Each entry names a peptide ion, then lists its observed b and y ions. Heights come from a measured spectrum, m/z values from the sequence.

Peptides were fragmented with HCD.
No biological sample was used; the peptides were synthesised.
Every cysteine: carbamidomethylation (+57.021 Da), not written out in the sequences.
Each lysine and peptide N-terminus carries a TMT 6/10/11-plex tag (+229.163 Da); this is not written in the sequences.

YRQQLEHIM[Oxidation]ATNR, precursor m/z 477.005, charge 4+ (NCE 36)
175.119/18 y1;
275.171/2 b2^2;
289.162/4 y2;
304.645/1 y5^2;
339.200/2 b3^2;
361.187/1 y6^2;
390.210/10 y3;
393.234/3 b1;
395.551/13 b7^3;
403.230/7 b4^2;
429.716/2 y7^2;
433.245/2 b8^3;
459.772/10 b5^2;
461.247/50 y4;
482.257/5 b9^3;
505.936/1 b10^3;
524.293/100 b6^2;
549.335/2 b2;
550.779/1 y9^2;
592.822/86 b7^2;
608.282/19 y5;
649.364/4 b8^2;
721.366/3 y6;
805.452/1 b4;
918.536/2 b5;
1047.578/23 b6

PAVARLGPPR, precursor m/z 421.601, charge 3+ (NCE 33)
175.119/24 y1;
185.116/4 y3^2;
213.627/3 y4^2;
270.169/2 y5^2;
272.172/5 y2;
348.219/3 y6^2;
362.737/44 b5^2;
369.224/19 y3;
383.738/2 y7^2;
398.260/33 b2;
419.279/5 b6^2;
426.246/56 y4;
433.272/2 y8^2;
447.790/100 b7^2;
468.791/5 y9^2;
496.316/21 b8^2;
497.328/43 b3;
539.330/38 y5;
544.843/25 b9^2;
568.366/12 b4

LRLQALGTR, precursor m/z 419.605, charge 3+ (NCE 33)
175.119/84 y1;
223.640/10 y4^2;
250.181/37 b2^2;
276.167/5 y2;
306.723/8 b3^2;
333.188/100 y3;
343.254/35 b1;
370.753/17 b4^2;
406.271/35 b5^2;
446.272/80 y4;
457.780/8 y8^2;
462.813/30 b6^2;
491.324/70 b7^2;
517.309/73 y5;
541.848/48 b8^2;
612.439/18 b3;
645.368/14 y6;
740.498/1 b4;
758.452/13 y7;
811.535/2 b5;
981.641/2 b7

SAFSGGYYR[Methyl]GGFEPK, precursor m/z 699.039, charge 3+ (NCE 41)
237.168/4 y2^2;
317.202/42 b1;
376.276/19 y1;
388.239/28 b2;
473.328/100 y2;
535.308/18 b3;
602.371/7 y3;
616.817/2 b9^2;
622.340/9 b4;
645.327/1 b10^2;
679.361/9 b5;
680.367/4 y9^2;
736.383/39 b6;
737.388/14 y11^2;
747.372/2 b12^2;
749.440/4 y4;
780.904/4 y12^2;
806.461/5 y5;
811.894/8 b13^2;
854.438/3 y13^2;
860.420/2 b14^2;
863.482/20 y6;
889.957/3 y14^2;
899.446/24 b7;
1062.509/7 b8

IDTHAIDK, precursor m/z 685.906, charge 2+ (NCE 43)
343.254/26 b1;
348.698/4 b4^2;
376.276/100 y1;
458.281/89 b2;
491.303/35 y2;
559.329/31 b3;
604.387/35 y3;
675.424/43 y4;
696.388/42 b4;
767.425/34 b5;
812.483/9 y5;
880.509/8 b6;
913.530/11 y6;
995.536/15 b7;
1028.557/8 y7